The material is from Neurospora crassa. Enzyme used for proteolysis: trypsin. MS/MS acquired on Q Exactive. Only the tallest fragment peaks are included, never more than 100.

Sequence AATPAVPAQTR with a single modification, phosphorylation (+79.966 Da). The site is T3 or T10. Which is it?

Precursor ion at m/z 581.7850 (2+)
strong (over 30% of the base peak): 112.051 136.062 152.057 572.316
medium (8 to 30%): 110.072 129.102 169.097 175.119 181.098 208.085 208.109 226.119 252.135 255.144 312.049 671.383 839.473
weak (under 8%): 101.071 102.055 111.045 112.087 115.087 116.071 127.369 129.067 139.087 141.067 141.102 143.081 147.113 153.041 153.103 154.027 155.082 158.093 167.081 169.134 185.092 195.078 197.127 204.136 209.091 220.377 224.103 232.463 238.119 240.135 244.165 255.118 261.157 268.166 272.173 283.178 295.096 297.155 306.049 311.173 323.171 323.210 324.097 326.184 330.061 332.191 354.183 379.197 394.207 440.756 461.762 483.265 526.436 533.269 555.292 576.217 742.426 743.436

The modification sits at T3, so the peptide is AAT(ph)PAVPAQTR. It is T3, and not T10, that fits y5 at 572.316, y6 at 671.383 and y8 at 839.473.

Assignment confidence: confident, 99%
Ion assignments: [(175.12, "y1"), (572.32, "y5"), (671.38, "y6"), (742.43, "y7"), (839.47, "y8"), (143.08, "b2"), (324.10, "b3"), (158.09, "y1-NH3"), (555.29, "y5-NH3"), (461.76, "y9-H3PO4++"), (226.12, "b3-H3PO4"), (323.17, "b4-H3PO4"), (394.21, "b5-H3PO4"), (115.09, "a2"), (268.17, "internal PAV"), (297.16, "internal PAQ"), (101.07, "immonium Q"), (112.09, "immonium R-NH3")]